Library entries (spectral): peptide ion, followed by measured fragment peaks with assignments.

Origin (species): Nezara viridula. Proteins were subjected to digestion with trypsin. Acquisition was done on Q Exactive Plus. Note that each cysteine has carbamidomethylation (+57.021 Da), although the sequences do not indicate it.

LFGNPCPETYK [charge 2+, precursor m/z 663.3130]
97.387|1
115.087|3
120.081|58 <imm F>
127.050|2
129.102|3 <y(1)-18>
130.086|3 <y(1)-17>
136.076|1 <imm Y>
147.113|5 <y(1)>
172.072|3 <internal GN>
183.113|6
205.097|4 <internal FG>
230.096|4 <internal PC-28>
233.164|83 <a(2)>
258.090|13 <internal PC>
261.159|36 <b(2)>
269.124|1 <internal GNP>
274.117|2
285.155|1
291.145|3
310.173|4 <y(2)>
313.155|4
318.181|11 <b(3)>
319.139|12 <internal FGN>
328.149|3 <internal PET>
387.202|12
402.213|1
404.229|6 <a(4)>
411.222|8 <y(3)>
432.223|9 <b(4)>
447.704|33 <y(7)^2>
473.205|1
484.187|6 <internal PCPE>
487.697|5
491.210|2 <internal PETY>
496.214|1 <y(8)-17^2>
504.724|4 <y(8)^2>
512.251|1 <b(5)-17>
524.723|1 <y(9)-17^2>
529.279|2 <b(5)>
567.225|3
585.233|3 <internal PCPET>
598.258|1 <y(10)-17^2>
601.295|1
611.762|3
619.307|5 <y(5)-18>
637.318|50 <y(5)>
640.803|1
672.278|1 <b(6)-17>
730.276|2
748.301|4 <internal PCPETY>
780.324|2 <y(6)-17>
797.350|10 <y(6)>
876.389|3 <y(7)-18>
894.401|100 <y(7)>
991.427|2
1008.440|8 <y(8)>
1047.449|1 <y(9)-18>
1048.437|3 <y(9)-17>
1065.464|55 <y(9)>
1076.426|3
1077.443|1
1212.539|6 <y(10)>
1213.523|4
1223.502|1
Reliability: 0.99

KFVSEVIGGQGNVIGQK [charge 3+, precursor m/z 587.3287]
129.102|31 <y(1)-18>
130.086|13 <y(1)-17>
132.076|8
136.076|21
147.113|25 <y(1)>
169.060|4
171.112|4 <internal IG>
175.118|10
183.149|5
185.164|9 <internal VI-28>
186.087|15 <internal GQ>
200.139|9
201.123|4 <internal EV-28>
211.143|4
213.159|4 <internal VI>
217.081|3 <internal SE>
228.134|31 <internal IGG>
229.118|13 <internal EV>
230.113|10
243.108|10 <internal GGQ>
243.132|4
245.075|4
249.158|3
258.142|4 <y(2)-17>
275.171|5 <y(2)>
310.175|14
316.150|10 <internal VSE>
327.202|15 <internal NVI>
328.187|4
332.192|43 <y(3)>
356.272|3
360.213|9
375.237|11 <b(3)>
382.173|4
413.232|8
415.219|6 <internal VSEV>
428.257|3
445.276|42 <y(4)>
450.234|4
470.747|5 <y(10)-17^2>
535.798|4 <y(11)^2>
544.344|13 <y(5)>
569.236|3
573.302|3 <b(5)-18>
581.314|9
591.312|31 <b(5)>
650.324|13
658.385|16 <y(6)>
658.857|4
662.384|9 <a(6)>
672.370|13 <b(6)-18>
690.380|100 <b(6)>
698.380|4 <y(7)-17>
715.407|74 <y(7)>
717.402|4
745.459|5
803.465|33 <b(7)>
826.440|13 <y(8)-17>
843.467|11 <y(8)>
860.485|10 <b(8)>
900.489|18 <y(9)>
923.506|4
940.478|18 <y(10)-17>
957.508|71 <y(10)>
Reliability: 0.99

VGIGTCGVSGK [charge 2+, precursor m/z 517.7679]
72.081|44 <imm V>
74.061|5 <imm T>
84.045|7
84.081|17 <imm K-17>
86.097|100 <imm L/I>
101.071|8
110.072|7
115.087|4
120.081|18
127.087|42
129.102|18 <a(2)>
130.086|5 <y(1)-17>
133.043|10 <imm C(cam)>
136.076|28
143.118|8
147.076|5
147.113|9 <y(1)>
155.081|39
157.097|7 <b(2)>
158.092|6
161.092|5
171.113|7
175.119|35
189.087|6
196.144|12
202.082|6
224.139|5
240.133|4
249.160|15
271.176|5
272.173|8
288.203|25
291.166|10 <y(3)>
303.145|32
320.171|17
357.219|6
374.176|5 <y(8)-18^2>
430.718|7 <y(9)-18^2>
432.202|12
439.723|5 <y(9)^2>
447.256|4 <y(5)>
459.270|6
488.718|7
507.807|9
547.229|10
574.292|11
607.286|7 <y(6)>
675.288|7
687.381|11
708.334|7 <y(7)>
713.430|34
732.308|40
743.354|6
745.398|8
747.346|7 <y(8)-18>
760.383|6
765.354|39 <y(8)>
791.478|4
813.443|5
830.489|5
847.424|7
859.480|5
879.374|23
935.457|13 <y(10)>
Reliability: 0.99

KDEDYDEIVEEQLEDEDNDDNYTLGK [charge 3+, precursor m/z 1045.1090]
229.117|8 <internal VE>
240.097|8
241.080|10 <internal EE-18>
244.165|12
259.090|10 <internal EE>
317.217|31 <y(3)>
358.161|9 <internal DEI>
369.138|13 <internal EEQ-18>
373.274|8
387.150|11 <internal EEQ>
418.262|57 <y(4)>
486.219|9 <internal VEEQ>
500.233|11 <internal EEQL>
502.321|26
581.327|8 <y(5)>
655.293|14
673.300|32
781.412|9
786.381|45
868.357|13
877.320|9 <b(7)-18>
895.320|36 <b(7)>
901.423|11
1008.409|80 <b(8)>
1009.397|50
1027.564|100
1039.469|16 <y(9)>
1094.464|13
1095.464|13
1107.481|72 <b(9)>
1154.493|29 <y(10)>
1155.497|30 <y(10) iso1>
1236.519|44 <b(10)>
1239.068|12
1239.588|12
1266.526|13
1283.531|17 <y(11)>
1365.558|27 <b(11)>
1398.568|38 <y(12)>
1493.622|13 <b(12)>
1494.623|14 <b(12) iso1>
1527.603|47 <y(13)>
1529.578|12
1768.756|11 <y(15)>
Reliability: 0.99

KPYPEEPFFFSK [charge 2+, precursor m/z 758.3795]
110.071|9
120.081|64 <imm F>
123.620|6
129.102|67 <y(1)-18>
130.086|8 <y(1)-17>
136.076|20 <imm Y>
147.112|34 <y(1)>
199.108|6
209.129|6 <b(2)-17>
216.134|7 <y(2)-18>
226.155|42 <b(2)>
228.136|7
233.128|39 <internal PY-28>
234.144|35 <y(2)>
239.094|9
244.165|10
261.123|11 <internal PY>
299.062|39
354.180|9
359.026|7
371.207|55 <b(3)-18>
381.211|21 <y(3)>
388.229|6
389.216|42 <b(3)>
528.285|7 <y(4)>
564.268|35 <y(9)^2>
565.782|12
645.804|8 <y(10)^2>
701.395|10
744.360|11 <b(6)>
749.375|38 <p-18^2>
749.867|44 <p-17^2>
772.401|47 <y(6)>
773.417|8
901.445|9 <y(7)>
988.485|18 <b(8)>
1127.537|100 <y(9)>
1135.546|33 <b(9)>
1136.530|8
1282.593|22
1290.603|44 <y(10)>
1291.588|9
1387.635|32 <y(11)>
Reliability: 0.99